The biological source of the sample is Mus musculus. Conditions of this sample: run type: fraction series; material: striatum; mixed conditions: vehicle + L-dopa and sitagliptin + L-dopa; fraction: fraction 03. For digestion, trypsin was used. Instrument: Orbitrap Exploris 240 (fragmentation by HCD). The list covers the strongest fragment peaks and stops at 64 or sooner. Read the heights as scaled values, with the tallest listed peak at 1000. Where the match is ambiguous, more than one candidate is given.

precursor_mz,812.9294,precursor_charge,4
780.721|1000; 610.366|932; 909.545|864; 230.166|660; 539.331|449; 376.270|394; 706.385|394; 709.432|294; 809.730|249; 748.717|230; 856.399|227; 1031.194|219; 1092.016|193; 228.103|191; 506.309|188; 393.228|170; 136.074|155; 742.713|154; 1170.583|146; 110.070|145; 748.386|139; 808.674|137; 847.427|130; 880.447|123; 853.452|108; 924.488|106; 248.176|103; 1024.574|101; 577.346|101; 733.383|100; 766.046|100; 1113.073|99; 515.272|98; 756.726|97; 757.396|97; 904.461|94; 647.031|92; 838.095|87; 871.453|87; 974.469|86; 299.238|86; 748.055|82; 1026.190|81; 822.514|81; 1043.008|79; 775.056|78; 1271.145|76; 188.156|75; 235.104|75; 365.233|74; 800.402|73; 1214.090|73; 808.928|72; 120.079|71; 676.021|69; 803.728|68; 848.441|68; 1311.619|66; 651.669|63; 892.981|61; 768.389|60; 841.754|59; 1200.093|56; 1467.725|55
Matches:
* [TMT6plex]-YLAEFATGNDRK[TMT6plex]EAAEN[Deamidated]SLVAYK[TMT6plex] 0.99
Modifications: a TMT 6/10/11-plex tag on the N-terminus, a TMT 6/10/11-plex tag on K12, deamidation on N17 and a TMT 6/10/11-plex tag on K23 | Formula: C137[13C]12H233N32[15N]3O45 | Calculated monoisotopic mass: 3247.7333 Da | Precursor mass error: -13.8 ppm | Bond coverage: 15 of 22 | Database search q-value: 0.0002 | Protein: 14-3-3 protein epsilon (Ywhae, P62259) | Residues: 131-153 | Organism: Mus musculus
Peaks accounted for: imm. F (120.08), imm. Y (136.07), intact tag (230.17), int. AY (235.10), a(1)+ (365.23), y(1)+ (376.27), b(1)+ (393.23), b(2)+ (506.31), y(2)+ (539.33), b(3)+ (577.35), y(3)+ (610.37), b(4)+ (706.39), y(4)+ (709.43), b(17)+++ (780.72), parent-NH3++++ (808.67), parent-NH3++++ M+1 (808.93), b(18)+++ (809.73), y(5)+ (822.51), b(19)+++ (847.43), y(19)+++ (848.44), b(5)+ (853.45), b(20)+++ (880.45), y(6)+ (909.55), b(6)+ (924.49), y(7)+ (1024.57), b(16)++ (1113.07), b(17)++ (1170.58), b(18)++ (1214.09), b(10)+ (1311.62), b(11)+ (1467.73)